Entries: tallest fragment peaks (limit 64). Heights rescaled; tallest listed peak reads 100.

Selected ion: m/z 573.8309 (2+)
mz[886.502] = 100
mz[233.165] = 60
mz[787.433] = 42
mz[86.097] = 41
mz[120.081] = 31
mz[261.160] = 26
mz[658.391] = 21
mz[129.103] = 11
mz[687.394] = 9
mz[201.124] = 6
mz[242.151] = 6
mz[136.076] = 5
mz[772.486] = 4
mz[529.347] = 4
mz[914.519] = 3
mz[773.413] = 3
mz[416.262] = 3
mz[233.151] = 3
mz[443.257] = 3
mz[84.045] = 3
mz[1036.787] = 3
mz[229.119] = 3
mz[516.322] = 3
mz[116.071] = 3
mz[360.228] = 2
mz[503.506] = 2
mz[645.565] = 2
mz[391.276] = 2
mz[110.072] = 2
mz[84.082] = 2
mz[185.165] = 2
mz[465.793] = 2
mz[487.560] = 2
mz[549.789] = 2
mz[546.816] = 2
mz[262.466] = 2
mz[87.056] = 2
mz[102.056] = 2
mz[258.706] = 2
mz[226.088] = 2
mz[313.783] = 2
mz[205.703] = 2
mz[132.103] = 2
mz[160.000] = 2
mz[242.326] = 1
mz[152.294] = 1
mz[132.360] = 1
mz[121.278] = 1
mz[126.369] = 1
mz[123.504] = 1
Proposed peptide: FIVEEIQRI (prob. 99%)
Modified residues: none
Formula: C53H87N13O15
Error: +2.4 ppm
Share of listed intensity explained: 80%
Protein match: Sorting nexin-14 (SNX14, Q9Y5W7)
Protein positions: 414-422
Observed mass: 1145.647 Da
Order not fixed by the main ion series: F1-I2, Q7-R8
Fragment ions:
886.502 → y7
233.165 → a2
787.433 → y6
86.097 → imm L/I
120.081 → imm F
261.160 → b2
658.391 → y5
201.124 → int(VE-CO)
242.151 → int(IQ)
529.347 → y4
416.262 → y3
84.045 → imm E-H2O
229.119 → int(VE)
360.228 → b3
102.056 → imm E
132.103 → y1

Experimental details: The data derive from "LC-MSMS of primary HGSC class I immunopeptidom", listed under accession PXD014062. The sample derives from Homo sapiens. The sample: material: ovarian tumor tissue; clinical group: high-grade serous ovarian carcinoma; extract: MHC class I immunoprecipitated peptides (W6/32). These peptides were analyzed without prior protease digestion. Acquisition instrument: Q Exactive HF.